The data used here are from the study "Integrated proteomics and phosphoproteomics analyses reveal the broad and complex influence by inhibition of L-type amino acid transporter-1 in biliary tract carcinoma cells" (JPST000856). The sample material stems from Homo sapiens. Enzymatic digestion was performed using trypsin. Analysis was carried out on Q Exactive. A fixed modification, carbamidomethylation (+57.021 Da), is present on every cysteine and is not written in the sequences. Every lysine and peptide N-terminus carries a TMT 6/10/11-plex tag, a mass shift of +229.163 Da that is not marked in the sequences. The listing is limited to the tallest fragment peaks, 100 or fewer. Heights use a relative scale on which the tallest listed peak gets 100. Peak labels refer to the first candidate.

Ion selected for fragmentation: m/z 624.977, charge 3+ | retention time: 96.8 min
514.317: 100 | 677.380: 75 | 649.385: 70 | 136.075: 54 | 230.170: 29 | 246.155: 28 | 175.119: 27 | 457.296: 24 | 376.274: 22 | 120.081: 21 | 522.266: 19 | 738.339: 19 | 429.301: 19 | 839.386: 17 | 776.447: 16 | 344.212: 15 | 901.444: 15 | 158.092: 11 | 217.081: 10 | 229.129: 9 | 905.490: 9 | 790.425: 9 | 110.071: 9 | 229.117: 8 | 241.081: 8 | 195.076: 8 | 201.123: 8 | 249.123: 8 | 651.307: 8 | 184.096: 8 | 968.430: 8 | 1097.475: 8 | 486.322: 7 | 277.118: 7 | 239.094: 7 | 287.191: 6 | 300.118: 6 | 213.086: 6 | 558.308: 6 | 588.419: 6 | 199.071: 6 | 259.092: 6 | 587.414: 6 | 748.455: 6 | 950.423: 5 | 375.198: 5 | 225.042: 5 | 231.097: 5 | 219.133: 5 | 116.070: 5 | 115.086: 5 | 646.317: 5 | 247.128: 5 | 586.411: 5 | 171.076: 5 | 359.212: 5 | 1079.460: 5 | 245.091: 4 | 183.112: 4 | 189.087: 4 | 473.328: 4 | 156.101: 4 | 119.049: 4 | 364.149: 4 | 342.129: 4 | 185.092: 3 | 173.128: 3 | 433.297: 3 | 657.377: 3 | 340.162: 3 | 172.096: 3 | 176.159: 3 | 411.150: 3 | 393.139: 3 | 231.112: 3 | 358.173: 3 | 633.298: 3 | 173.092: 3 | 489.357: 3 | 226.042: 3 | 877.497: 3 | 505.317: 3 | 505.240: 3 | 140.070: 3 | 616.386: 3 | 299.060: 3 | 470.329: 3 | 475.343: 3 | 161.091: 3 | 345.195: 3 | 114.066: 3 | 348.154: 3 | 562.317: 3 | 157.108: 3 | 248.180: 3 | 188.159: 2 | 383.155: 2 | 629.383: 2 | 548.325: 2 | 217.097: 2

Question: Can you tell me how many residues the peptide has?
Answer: The peptide is 15 residues long.

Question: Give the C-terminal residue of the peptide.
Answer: R, arginine.

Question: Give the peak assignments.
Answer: y1 (175.12); y2 (246.16); y3 (375.20); y4 (522.27); y5 (651.31); y6 (738.34); y7 (839.39); y8 (968.43); y9 (1097.48); b1 (287.19); b2 (344.21); b3 (457.30); b4 (514.32); b5 (677.38); b6 (776.45); b7 (905.49); y1-H2O (157.11); y1-NH3 (158.09); y2-NH3 (229.13); y3-NH3 (358.17); y4-NH3 (505.24); y5-H2O (633.30); y8-H2O (950.42); y9-H2O (1079.46); a3 (429.30); a4 (486.32); a5 (649.39); a6 (748.46); a7 (877.50); int(TS-CO) (161.09); int(TS-H2O) (171.08); int(TS) (189.09); int(SE-H2O) (199.07); int(VE-CO) (201.12); int(ET-H2O) (213.09); int(SE) (217.08); int(VE) (229.12); int(ET) (231.10); int(EE-H2O) (241.08); int(EF-CO) (249.12); int(EE) (259.09); int(EF) (277.12); int(FEA) (348.15); int(SEF) (364.15); immonium F (120.08); immonium Y (136.08); cleaved tag (230.17)

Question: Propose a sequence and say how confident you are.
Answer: GGLGYVEETSEFEAR 0.99

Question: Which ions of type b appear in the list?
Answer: b1, b2, b3, b4, b5, b6 and b7.

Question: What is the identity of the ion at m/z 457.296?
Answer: m/z 457.296 corresponds to b3, i.e. the first 3 residues (GGL), charge 1+.

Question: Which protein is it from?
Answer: Tyrosine-protein kinase BAZ1B (BAZ1B, Q9UIG0), residues 1069 to 1083.

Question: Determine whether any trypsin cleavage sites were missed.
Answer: Count: 0.